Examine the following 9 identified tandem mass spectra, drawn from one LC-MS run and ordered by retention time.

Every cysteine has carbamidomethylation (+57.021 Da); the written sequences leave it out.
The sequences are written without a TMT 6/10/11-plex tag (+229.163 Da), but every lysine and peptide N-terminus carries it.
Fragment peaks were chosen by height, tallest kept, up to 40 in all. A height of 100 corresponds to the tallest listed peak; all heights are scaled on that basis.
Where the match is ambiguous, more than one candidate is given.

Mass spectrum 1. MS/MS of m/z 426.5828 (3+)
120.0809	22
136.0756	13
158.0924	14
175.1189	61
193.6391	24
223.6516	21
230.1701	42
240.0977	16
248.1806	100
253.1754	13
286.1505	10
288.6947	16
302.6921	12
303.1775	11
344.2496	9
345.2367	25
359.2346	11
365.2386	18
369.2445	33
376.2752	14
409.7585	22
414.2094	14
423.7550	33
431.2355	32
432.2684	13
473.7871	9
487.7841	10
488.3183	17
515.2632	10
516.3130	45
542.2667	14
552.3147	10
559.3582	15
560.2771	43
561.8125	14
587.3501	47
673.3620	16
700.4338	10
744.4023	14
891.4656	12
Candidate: RFALEQQR with an M+1 precursor
Confidence in the match: 0.99
Intensity explained: 56%; Protein's organism: Homo sapiens
Assigned peaks:
  120.08 Imm-F
  158.09 y1-NH3+
  175.12 y1+
  193.64 b1++
  230.17 intact tag
  286.15 y2-NH3+
  302.69 b3++
  303.18 y2+
  359.23 b4++
  414.21 y3-NH3+
  423.76 b5++
  431.24 y3+
  487.78 b6++
  516.31 b2-NH3+
  542.27 y4-H2O+
  560.28 y4+
  587.35 b3-NH3+
  673.36 y5+
  700.43 b4-NH3+
  744.40 y6+
  891.47 y7+

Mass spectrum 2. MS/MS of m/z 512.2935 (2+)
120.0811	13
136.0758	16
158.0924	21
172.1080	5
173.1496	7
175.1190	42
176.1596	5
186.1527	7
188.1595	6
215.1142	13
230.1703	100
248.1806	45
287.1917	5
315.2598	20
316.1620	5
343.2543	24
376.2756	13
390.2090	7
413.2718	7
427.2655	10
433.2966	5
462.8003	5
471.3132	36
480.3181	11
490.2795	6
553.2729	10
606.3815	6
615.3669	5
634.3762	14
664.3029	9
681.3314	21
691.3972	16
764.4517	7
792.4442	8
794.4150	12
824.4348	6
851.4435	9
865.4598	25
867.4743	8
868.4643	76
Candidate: IQYGTGR
Confidence in the match: 0.99
Intensity explained: 56%; Protein's organism: Homo sapiens
Assigned peaks:
  136.08 Imm-Y
  158.09 y1-NH3+
  175.12 y1+
  215.11 y2-NH3+
  230.17 intact tag
  315.26 a1+
  316.16 y3-NH3+
  343.25 b1+
  390.21 y4+
  471.31 b2+
  553.27 y5+
  606.38 a3+
  634.38 b3+
  664.30 y6-NH3+
  681.33 y6+
  691.40 b4+
  764.45 a5+
  792.44 b5+

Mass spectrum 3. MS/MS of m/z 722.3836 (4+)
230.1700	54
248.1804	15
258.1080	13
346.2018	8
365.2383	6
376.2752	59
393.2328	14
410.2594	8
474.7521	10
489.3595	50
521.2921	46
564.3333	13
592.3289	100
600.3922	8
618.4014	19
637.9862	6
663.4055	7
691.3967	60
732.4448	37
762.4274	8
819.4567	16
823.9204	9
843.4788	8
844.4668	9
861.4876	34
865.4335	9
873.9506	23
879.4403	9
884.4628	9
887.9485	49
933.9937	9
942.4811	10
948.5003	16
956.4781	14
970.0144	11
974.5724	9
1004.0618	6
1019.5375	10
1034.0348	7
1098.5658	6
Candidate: YQAVQEAVEDRQQHLENELK with an M+1 precursor
Confidence in the match: 0.99
Intensity explained: 87%; Protein's organism: Homo sapiens
Assigned peaks:
  230.17 intact tag
  258.11 QE internal
  365.24 a1+
  376.28 y1+
  393.23 b1+
  489.36 y2+
  521.29 b2+
  564.33 a3+
  592.33 b3+
  600.39 y3-H2O+
  618.40 y3+
  637.99 b14+++
  663.41 a4+
  691.40 b4+
  732.44 y4+
  762.43 y10++
  819.46 b5+
  823.92 b12++
  843.48 y5-H2O+
  844.47 y5-NH3+
  861.49 y5+
  879.44 b13-NH3++
  884.46 y12++
  887.95 b13++
  933.99 y13++
  948.50 b6+
  956.48 b14++
  974.57 y6+
  1019.54 b7+
  1034.03 y15++

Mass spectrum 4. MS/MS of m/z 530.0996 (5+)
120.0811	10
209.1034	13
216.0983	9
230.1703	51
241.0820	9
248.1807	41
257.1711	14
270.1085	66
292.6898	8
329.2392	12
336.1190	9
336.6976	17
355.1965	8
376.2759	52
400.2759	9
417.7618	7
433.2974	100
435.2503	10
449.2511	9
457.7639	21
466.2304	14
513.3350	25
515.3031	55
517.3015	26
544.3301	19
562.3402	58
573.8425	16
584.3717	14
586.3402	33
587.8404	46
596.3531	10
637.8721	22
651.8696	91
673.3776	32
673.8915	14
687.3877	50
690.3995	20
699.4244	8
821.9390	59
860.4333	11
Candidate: FFRPHFLQAPGDLTVQEGK with an M+1 precursor
Confidence in the match: 0.99
Intensity explained: 64%; Protein's organism: Homo sapiens
Assigned peaks:
  120.08 Imm-F
  230.17 intact tag
  270.11 PGD internal
  336.70 y4-H2O++
  376.28 y1+
  433.30 y2+
  449.25 b5-NH3++
  457.76 b5++
  544.33 y3-H2O+
  562.34 y3+
  587.84 b7++
  651.87 b8++
  673.38 y4-NH3+
  687.39 b9++
  690.40 y4+
  821.94 b12++

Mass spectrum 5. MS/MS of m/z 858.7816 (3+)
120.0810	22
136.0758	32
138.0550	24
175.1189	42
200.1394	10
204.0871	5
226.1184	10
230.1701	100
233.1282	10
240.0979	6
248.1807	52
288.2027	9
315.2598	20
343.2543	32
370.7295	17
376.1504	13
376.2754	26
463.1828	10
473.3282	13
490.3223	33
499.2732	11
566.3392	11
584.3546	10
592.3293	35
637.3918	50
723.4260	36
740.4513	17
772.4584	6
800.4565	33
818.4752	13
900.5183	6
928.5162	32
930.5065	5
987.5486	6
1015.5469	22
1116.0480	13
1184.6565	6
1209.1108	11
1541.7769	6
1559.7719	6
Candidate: IFFYQSPYDSEQVPQALRR with an M+1 precursor
Confidence in the match: 0.99
Intensity explained: 74%; Protein's organism: Homo sapiens
Assigned peaks:
  120.08 Imm-F
  136.08 Imm-Y
  175.12 y1+
  226.12 PQ internal
  230.17 intact tag
  315.26 a1+
  343.25 b1+
  370.73 y6++
  376.15 PYD internal
  463.18 SPYD internal
  490.32 b2+
  566.34 PQALR internal
  592.33 y10++
  637.39 b3+
  723.43 y6-NH3+
  740.45 y6+
  772.46 a4+
  800.46 b4+
  900.52 a5+
  928.52 b5+
  987.55 a6+
  1015.55 b6+
  1116.05 y18++
  1541.78 y13-NH3+

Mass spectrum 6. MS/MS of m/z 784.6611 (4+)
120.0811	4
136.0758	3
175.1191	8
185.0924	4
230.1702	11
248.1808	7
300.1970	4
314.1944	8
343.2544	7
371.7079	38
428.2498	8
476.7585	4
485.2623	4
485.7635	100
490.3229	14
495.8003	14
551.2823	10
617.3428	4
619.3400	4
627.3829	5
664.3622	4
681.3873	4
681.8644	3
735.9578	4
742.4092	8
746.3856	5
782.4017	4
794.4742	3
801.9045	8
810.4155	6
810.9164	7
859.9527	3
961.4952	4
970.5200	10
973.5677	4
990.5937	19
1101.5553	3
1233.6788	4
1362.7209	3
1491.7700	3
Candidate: IFHDLDMLTTVQEENEPVIYNRAR with an M+3 precursor
Confidence in the match: 0.85
Alternatives: none of these, probability 0.15
Intensity explained: 65%; Protein's organism: Homo sapiens
Assigned peaks:
  120.08 Imm-F
  136.08 Imm-Y
  175.12 y1+
  230.17 intact tag
  314.19 b3++
  343.25 b1+
  371.71 b4++
  428.25 b5++
  476.76 b6-H2O++
  485.76 b6++
  490.32 b2+
  551.28 b7++
  627.38 b3+
  742.41 b4+
  970.52 b6+
  1101.56 b7+

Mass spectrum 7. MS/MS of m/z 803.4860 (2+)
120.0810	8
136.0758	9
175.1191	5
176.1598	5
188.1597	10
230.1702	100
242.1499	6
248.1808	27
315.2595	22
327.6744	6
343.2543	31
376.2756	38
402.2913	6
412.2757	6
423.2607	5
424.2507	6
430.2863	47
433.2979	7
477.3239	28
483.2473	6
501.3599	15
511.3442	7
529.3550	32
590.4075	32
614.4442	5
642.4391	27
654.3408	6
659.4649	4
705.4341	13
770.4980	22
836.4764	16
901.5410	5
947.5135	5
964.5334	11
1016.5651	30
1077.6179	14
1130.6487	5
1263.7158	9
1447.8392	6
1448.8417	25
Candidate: LSVLQMDITK
Confidence in the match: 0.99
Intensity explained: 79%; Protein's organism: Homo sapiens
Assigned peaks:
  230.17 intact tag
  242.15 LQ internal
  315.26 a1+
  343.25 b1+
  376.28 y1+
  402.29 a2+
  412.28 b2-H2O+
  430.29 b2+
  477.32 y2+
  501.36 a3+
  511.34 b3-H2O+
  529.36 b3+
  590.41 y3+
  614.44 a4+
  642.44 b4+
  705.43 y4+
  770.50 b5+
  836.48 y5+
  901.54 b6+
  947.51 y6-NH3+
  964.53 y6+
  1016.57 b7+
  1077.62 y7+
  1263.72 y9+

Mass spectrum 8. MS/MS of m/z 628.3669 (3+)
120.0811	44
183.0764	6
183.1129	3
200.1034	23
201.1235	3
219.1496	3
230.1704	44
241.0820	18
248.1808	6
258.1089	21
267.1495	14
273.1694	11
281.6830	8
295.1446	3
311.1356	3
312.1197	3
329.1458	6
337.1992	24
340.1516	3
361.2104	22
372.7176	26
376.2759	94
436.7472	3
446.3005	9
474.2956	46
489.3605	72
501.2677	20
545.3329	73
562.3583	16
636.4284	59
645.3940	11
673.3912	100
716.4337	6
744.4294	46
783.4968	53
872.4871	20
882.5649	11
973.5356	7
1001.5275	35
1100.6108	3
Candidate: MLAQAQEVFFLK
Confidence in the match: 0.99
Intensity explained: 84%; Protein's organism: Homo sapiens
Assigned peaks:
  120.08 Imm-F
  200.10 AQ internal
  230.17 intact tag
  258.11 QE internal
  267.15 FF-CO internal
  295.14 FF internal
  311.14 AQE-H2O internal
  329.15 AQE internal
  361.21 b1+
  376.28 y1+
  446.30 a2+
  474.30 b2+
  489.36 y2+
  545.33 b3+
  636.43 y3+
  645.39 a4+
  673.39 b4+
  716.43 a5+
  744.43 b5+
  783.50 y4+
  872.49 b6+
  882.56 y5+
  973.54 a7+
  1001.53 b7+

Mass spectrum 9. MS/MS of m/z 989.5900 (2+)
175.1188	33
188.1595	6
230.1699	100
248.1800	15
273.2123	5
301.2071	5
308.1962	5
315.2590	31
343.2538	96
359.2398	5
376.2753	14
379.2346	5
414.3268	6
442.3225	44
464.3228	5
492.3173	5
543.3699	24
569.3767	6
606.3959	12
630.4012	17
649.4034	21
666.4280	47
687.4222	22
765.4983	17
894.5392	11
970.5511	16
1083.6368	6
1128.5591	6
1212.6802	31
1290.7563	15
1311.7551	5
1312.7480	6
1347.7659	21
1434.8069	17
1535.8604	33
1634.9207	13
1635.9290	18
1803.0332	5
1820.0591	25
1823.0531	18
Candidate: LVTSGPWLEVPPIALR with an M+1 precursor
Confidence in the match: 0.99
Intensity explained: 85%; Protein's organism: Homo sapiens
Assigned peaks:
  175.12 y1+
  230.17 intact tag
  308.20 PPI internal
  315.26 a1+
  343.25 b1+
  359.24 y3+
  379.23 PPIA internal
  414.33 a2+
  442.32 b2+
  492.32 PPIAL internal
  543.37 b3+
  569.38 y5+
  630.40 b4+
  649.40 y6-NH3+
  666.43 y6+
  687.42 b5+
  765.50 y7+
  894.54 y8+
  970.55 b7+
  1083.64 b8+
  1212.68 b9+
  1290.76 y11+
  1311.76 b10+
  1312.75 b10+ 13C
  1347.77 y12+
  1434.81 y13+
  1535.86 y14+
  1634.92 y15+
  1635.93 y15+ 13C

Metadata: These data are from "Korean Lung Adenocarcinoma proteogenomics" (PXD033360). Derived from Homo sapiens. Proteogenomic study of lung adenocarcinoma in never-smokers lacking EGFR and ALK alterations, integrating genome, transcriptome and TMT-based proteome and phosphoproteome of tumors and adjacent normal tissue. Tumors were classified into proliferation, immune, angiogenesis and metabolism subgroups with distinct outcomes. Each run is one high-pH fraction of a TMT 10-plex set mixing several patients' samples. Recorded for this sample: material: lung tissue; clinical group: never-smoker lung adenocarcinoma without EGFR or ALK alteration; extract: tryptic peptides, high-pH reversed-phase fraction, global proteome; fraction: 23. Digested with trypsin. Fragmentation by HCD; spectra measured on Q Exactive.